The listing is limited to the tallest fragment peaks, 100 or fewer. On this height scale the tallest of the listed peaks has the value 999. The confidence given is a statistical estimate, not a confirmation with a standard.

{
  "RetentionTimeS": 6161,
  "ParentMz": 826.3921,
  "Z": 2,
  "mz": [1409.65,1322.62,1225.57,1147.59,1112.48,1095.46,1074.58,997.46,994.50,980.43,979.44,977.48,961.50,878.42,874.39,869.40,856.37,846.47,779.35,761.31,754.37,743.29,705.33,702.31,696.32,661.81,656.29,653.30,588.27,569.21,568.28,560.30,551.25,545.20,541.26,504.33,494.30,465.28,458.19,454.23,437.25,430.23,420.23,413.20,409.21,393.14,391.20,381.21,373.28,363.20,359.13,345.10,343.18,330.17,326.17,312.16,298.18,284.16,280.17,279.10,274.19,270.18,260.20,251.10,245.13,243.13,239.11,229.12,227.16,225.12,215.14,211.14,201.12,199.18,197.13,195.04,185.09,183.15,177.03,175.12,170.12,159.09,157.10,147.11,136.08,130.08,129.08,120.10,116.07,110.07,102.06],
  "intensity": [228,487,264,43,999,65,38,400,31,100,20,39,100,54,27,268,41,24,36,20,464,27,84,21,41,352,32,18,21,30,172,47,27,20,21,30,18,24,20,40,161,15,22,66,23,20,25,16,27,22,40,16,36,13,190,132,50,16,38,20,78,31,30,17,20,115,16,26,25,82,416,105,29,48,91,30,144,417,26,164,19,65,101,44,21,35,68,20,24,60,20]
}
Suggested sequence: EISPIDQDWMYVR
Match probability: 0.99
Lower-ranked matches: none
Modifications: none
Precursor error: -0.9 ppm
Intensity explained: 74%
Bond coverage: 10 of 12
Neutral mass: 1650.770 Da
Order taken from the database: E1-I2, W9-M10
Peak annotations:
y8	1112.48
y10	1322.62
y5	754.37
PI-CO internal	183.15
a2	215.14
y7	997.46
y10(2+)	661.81
y6	869.40
y9	1225.57
y11	1409.65
PID internal	326.17
y1	175.12
y3	437.25
b3-H2O	312.16
b2	243.13
PI internal	211.14
y7-NH3	980.43
y11(2+)	705.33
b2-H2O	225.12
y2	274.19
SPID internal	413.20
y8-NH3	1095.46
ISP internal	298.18
y11-H2O(2+)	696.32
PIDQ internal	454.23
ISP-H2O internal	280.17
IS internal	201.12
ID internal	229.12
b4-H2O	409.21
immonium Y	136.08
DQDW internal	545.20
a1	102.06
y10-NH3(2+)	653.30
b3	330.17

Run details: The origin of the sample is Paramecium tetraurelia. The sample: material: whole-cell extract; time: beginning of sexual cycle (meiosis); medium: WGP medium, then starved; extract: anti-FLAG immunoprecipitate. Digestion: trypsin. Tandem mass spectra were obtained on Q Exactive.